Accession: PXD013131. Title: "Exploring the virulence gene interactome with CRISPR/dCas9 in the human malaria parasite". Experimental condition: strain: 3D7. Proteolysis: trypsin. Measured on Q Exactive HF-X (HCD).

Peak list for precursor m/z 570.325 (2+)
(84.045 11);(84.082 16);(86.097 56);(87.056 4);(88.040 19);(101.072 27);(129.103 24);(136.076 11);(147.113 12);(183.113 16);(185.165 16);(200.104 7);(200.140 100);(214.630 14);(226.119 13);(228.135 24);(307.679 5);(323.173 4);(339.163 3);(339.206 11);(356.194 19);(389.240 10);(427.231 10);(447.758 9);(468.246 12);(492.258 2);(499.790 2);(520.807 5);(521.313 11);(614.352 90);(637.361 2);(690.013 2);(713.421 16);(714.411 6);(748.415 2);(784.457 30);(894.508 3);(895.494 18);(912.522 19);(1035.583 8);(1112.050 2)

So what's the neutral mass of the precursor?
Evaluating 2 × (m/z − 1.00728) gives 1138.635 Da.

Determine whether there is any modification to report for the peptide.
No.

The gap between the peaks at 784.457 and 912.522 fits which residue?
Difference 128.065, in line with glutamine (Q) (residue mass 128.059).

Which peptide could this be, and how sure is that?
NLQAVPQIEK, 99%

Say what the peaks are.
147.11  y1 +K
389.24  y3 +IE
614.35  y5 +PQ
307.68  y5^2+
713.42  y6 +V
784.46  y7 +A
912.52  y8 +Q
228.14  b2 +NL
356.19  b3 +Q
427.23  b4 +A
129.10  y1-H2O
894.51  y8-H2O
895.49  y8-NH3
447.76  y8-H2O^2+
87.06  a1
200.14  a2
200.10  QA internal
226.12  PQ internal
339.21  PQI internal
468.25  PQIE internal
84.05  immonium E-H2O
84.08  immonium K-NH3
86.10  immonium L/I
101.07  immonium Q

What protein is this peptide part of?
60S acidic ribosomal protein P0 (PF3D7_1130200, Q8II61), residues 68 to 77.

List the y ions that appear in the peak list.
y1, y3, y5, y6, y7 and y8.

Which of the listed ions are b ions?
b2, b3 and b4.